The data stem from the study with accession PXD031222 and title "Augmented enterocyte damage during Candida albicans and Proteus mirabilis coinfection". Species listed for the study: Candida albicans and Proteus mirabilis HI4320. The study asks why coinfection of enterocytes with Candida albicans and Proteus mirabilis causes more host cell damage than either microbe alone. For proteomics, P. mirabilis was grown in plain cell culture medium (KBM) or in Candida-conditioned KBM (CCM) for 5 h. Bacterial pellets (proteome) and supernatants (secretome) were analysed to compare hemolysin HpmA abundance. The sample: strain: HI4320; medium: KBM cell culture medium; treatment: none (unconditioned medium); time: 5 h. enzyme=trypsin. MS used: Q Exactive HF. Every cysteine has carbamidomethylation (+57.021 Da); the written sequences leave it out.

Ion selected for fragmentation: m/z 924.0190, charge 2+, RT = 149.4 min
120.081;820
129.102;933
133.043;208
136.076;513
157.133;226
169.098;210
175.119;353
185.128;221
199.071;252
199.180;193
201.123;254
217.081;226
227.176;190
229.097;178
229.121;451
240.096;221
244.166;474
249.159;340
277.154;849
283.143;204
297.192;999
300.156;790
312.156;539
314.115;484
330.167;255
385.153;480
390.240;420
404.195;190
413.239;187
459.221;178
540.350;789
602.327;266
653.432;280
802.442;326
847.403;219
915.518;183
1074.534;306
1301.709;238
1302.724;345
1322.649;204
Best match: ESLFYLNVLDIPAKPK
Posterior probability: 0.90
Not ruled out: none
Modified residues: none; Precursor error: -0.3 ppm; Intensity explained: 45%; Bonds covered: 5 of 15; Source protein: Fimbrial chaperone (PMI0535, B4EV67); Taxon: Proteus mirabilis
Peak assignments: 244.166 -> y2 | 540.350 -> y5 | 653.432 -> y6 | 217.081 -> b2 | 330.167 -> b3 | 802.442 -> b14++ | 129.102 -> y1-H2O | 199.071 -> b2-H2O | 312.156 -> b3-H2O | 459.221 -> b4-H2O | 915.518 -> precursor-NH3++ | 297.192 -> internal PAK | 120.081 -> imm F | 136.076 -> imm Y